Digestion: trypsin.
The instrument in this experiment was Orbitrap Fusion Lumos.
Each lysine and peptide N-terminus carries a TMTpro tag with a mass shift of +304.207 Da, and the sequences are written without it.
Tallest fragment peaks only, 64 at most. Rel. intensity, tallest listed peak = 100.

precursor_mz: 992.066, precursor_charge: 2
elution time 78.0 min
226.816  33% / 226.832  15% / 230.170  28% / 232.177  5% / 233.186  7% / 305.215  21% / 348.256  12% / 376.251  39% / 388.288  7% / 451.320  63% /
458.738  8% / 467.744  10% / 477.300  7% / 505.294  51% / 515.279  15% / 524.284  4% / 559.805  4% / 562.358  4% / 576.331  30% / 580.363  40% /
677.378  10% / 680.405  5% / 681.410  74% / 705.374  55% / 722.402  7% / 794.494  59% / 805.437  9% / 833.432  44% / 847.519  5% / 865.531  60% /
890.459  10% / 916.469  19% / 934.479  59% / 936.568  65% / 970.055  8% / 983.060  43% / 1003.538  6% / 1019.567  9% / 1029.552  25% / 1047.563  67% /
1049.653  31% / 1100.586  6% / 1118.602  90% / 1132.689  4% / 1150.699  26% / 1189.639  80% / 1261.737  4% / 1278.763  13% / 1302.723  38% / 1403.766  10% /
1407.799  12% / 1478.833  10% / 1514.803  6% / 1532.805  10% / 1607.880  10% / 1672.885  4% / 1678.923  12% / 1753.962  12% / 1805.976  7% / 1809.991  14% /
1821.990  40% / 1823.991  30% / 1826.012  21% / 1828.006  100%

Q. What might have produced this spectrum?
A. AEAEQTLAALTEK [99%]

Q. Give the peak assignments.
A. b8 at 1118.602, b9 at 1189.639, y3 at 681.410, b7 at 1047.563, y6 at 936.568, y1 at 451.320, y5 at 865.531, y4 at 794.494, b6 at 934.479, b4 at 705.374, b2 at 505.294, b5 at 833.432, p-H2O++ at 983.060, y2 at 580.363, b1 at 376.251, b10 at 1302.723, y7 at 1049.653, b3 at 576.331, y8 at 1150.699, b7-H2O at 1029.552, cleaved tag at 305.215, b6-H2O at 916.469, y9 at 1278.763, a1 at 348.256, y10 at 1407.799, b11 at 1403.766, y12 at 1607.880, a4 at 677.378, y11 at 1478.833, b12 at 1532.805, a7 at 1019.567, a5 at 805.437, a2 at 477.300, b8-H2O at 1100.586, b12-H2O at 1514.803, y5-H2O at 847.519, y8-H2O at 1132.689, y9-NH3 at 1261.737, y2-H2O at 562.358